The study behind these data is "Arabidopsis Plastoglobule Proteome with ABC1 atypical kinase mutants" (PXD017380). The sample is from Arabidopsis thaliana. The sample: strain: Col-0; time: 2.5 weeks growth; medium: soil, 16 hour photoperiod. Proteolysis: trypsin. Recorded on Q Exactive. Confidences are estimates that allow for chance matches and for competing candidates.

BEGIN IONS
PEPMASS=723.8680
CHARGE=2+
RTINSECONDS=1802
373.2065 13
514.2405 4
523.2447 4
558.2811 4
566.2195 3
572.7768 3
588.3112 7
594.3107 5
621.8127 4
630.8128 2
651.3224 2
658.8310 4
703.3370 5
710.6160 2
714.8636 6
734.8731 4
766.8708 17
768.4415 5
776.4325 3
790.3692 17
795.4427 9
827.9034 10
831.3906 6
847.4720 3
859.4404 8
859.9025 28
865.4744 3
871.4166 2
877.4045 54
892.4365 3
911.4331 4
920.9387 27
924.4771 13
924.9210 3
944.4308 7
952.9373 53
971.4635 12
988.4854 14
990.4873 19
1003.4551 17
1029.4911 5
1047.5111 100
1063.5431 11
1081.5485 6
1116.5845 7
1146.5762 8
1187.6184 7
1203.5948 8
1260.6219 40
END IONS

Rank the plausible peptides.
SVGGVGLSSDENGIR (almost certain)

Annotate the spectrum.
588.3112 is y5 | 621.8127 is y13-H2O²⁺ | 630.8128 is y13²⁺ | 703.3370 is y6 | 714.8636 is precursor-H2O²⁺ | 790.3692 is y7 | 877.4045 is y8 | 990.4873 is y9 | 1029.4911 is y10-H2O | 1047.5111 is y10 | 1146.5762 is y11 | 1203.5948 is y12 | 1260.6219 is y13

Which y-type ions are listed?
y5, y6, y7, y8, y9, y10, y11, y12 and y13.

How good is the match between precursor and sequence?
The error is +7.2 ppm, given a calculated m/z of 723.8628.

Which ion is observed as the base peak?
The m/z 1047.5111 peak is y10, meaning the last 10 residues (GLSSDENGIR), charge 1+.

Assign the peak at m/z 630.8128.
m/z 630.8128 = y13²⁺; the last 13 residues (GGVGLSSDENGIR), charge 2+.